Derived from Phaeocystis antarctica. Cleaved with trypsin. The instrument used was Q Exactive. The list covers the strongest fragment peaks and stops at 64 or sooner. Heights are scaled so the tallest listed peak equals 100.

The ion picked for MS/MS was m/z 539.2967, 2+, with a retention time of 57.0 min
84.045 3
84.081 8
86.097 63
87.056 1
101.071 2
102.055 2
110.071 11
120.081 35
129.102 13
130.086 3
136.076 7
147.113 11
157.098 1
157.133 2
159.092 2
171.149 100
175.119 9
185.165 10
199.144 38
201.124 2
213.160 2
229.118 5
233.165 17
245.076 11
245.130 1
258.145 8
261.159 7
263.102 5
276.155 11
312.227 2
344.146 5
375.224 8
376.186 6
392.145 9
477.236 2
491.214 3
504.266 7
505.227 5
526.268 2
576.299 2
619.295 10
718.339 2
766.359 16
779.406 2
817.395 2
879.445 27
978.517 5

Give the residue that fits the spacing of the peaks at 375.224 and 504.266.
Observed difference: 129.042. Matching residue: glutamate (E). Residue mass: 129.043.

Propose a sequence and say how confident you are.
{"VVLFDEVEK": 0.99}

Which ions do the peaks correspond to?
171.149 a2, 86.097 imm. L/I, 199.144 b2, 120.081 imm. F, 879.445 y7, 233.165 LF-CO internal, 766.359 y6, 129.102 y1-H2O, 276.155 y2, 147.113 y1, 245.076 DE internal, 185.165 VL-CO internal, 619.295 y5, 392.145 FDE internal, 375.224 y3, 84.081 imm. K-NH3, 258.145 y2-H2O, 261.159 LF internal, 504.266 y4, 376.186 LFD internal, 263.102 FD internal, 505.227 LFDE internal, 978.517 y8, 344.146 DEV internal, 229.118 EV internal, 130.086 y1-NH3, 491.214 FDEV internal, 84.045 imm. E-H2O, 102.055 imm. E, 213.160 VL internal, 201.124 EV-CO internal, 312.227 b3